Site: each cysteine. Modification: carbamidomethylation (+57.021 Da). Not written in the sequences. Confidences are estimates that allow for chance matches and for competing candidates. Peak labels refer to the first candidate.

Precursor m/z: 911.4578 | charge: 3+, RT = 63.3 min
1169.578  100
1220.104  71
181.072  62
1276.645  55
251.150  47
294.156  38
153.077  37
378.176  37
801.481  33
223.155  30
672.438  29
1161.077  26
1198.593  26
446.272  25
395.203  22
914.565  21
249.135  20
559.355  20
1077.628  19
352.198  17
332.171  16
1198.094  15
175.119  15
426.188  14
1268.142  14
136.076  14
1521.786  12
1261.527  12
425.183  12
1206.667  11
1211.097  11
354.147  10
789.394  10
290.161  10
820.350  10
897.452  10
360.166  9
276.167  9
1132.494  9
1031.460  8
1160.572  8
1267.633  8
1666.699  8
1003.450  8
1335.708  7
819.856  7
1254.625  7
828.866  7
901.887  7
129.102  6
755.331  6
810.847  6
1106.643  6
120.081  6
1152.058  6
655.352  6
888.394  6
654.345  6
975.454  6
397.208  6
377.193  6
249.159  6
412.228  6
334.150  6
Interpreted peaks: y20^2 (1169.578); y21^2 (1220.104); b1 (181.072); y22^2 (1276.645); b2 (294.156); a1 (153.077); y7 (801.481); y6 (672.438); y20-NH3^2 (1161.077); y4 (446.272); b3 (395.203); y8 (914.565); y5 (559.355); y9 (1077.628); y1 (175.119); y22-NH3^2 (1268.142); Imm-Y (136.076); y13 (1521.786); y10 (1206.667); y21-H2O^2 (1211.097); b7-NH3 (789.394); b14-NH3^2 iso1 (820.350); y2 (276.167); y20-H2O^2 (1160.572); y22-H2O^2 (1267.633); y11 (1335.708); b14-NH3^2 (819.856); b13-NH3^2 (755.331); Imm-F (120.081); b3-H2O (377.193); internal PTGR (412.228)
Potential peptides:
#1 (carb)-HLTPTGREFEGEEEYLEILGITR: 99%
Mods: carbamylation on the N-terminus; Molecular formula: C120H186N32O41; Theoretical neutral mass: 2731.3453 Da; Error: +2.3 ppm; Share of listed intensity explained: 64%; Protein: Limbic system-associated membrane protein (LSAMP, Q13449); Location: 167-189; Precursor neutral mass: 2731.352 Da; Order not fixed by the main ion series: P4-E10, G11-E12, G20-I21

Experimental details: Sample source (organism): Homo sapiens. Experimental condition: clinical group: histologically normal; time: fetal; material: testis; extract: basic reversed-phase peptide fractionation; method: basic reversed-phase fractionation, LTQ Orbitrap Elite; fraction: 06. Proteins were digested with trypsin. The experiment used HCD for fragmentation.